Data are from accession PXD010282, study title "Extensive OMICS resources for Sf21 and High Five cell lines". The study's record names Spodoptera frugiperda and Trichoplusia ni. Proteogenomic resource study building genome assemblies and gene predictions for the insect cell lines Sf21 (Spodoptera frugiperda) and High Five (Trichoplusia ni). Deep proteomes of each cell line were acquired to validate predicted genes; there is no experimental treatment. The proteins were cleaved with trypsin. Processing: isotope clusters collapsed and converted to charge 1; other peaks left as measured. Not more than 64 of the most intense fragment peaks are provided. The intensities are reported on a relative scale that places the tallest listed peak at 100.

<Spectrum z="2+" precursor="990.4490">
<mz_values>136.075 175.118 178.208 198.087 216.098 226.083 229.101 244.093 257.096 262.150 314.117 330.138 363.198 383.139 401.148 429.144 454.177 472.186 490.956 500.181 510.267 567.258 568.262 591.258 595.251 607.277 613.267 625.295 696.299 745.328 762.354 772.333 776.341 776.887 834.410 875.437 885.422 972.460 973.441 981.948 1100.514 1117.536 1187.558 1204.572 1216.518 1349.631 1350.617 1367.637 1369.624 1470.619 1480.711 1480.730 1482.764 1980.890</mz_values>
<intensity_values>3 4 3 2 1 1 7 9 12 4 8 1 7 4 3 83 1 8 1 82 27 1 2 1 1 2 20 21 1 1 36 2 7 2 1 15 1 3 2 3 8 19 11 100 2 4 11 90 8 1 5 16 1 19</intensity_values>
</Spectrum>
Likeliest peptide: C(pyrocam)IGDALYSQNLHDFTSR
P(correct): 0.75
Precursor neutral mass: 1978.883 Da
Identified fragments:
- imm(Y), 136.075
- y1, 175.118
- internal SQ-H2O, 198.087
- internal SQ, 216.098
- a2, 229.101
- internal GDA, 244.093
- b2, 257.096
- y2, 262.150
- b3, 314.117
- y3, 363.198
- a4, 401.148
- b4, 429.144
- a5, 472.186
- b5, 500.181
- y4, 510.267
- b6-H2O, 595.251
- b6, 613.267
- y5, 625.295
- y6-NH3, 745.328
- y6, 762.354
- y7, 875.437
- y8-NH3, 972.460
- y9-NH3, 1100.514
- y9, 1117.536
- y10, 1204.572
- y11-H2O, 1349.631
- y11-NH3, 1350.617
- y11, 1367.637
- y12, 1480.711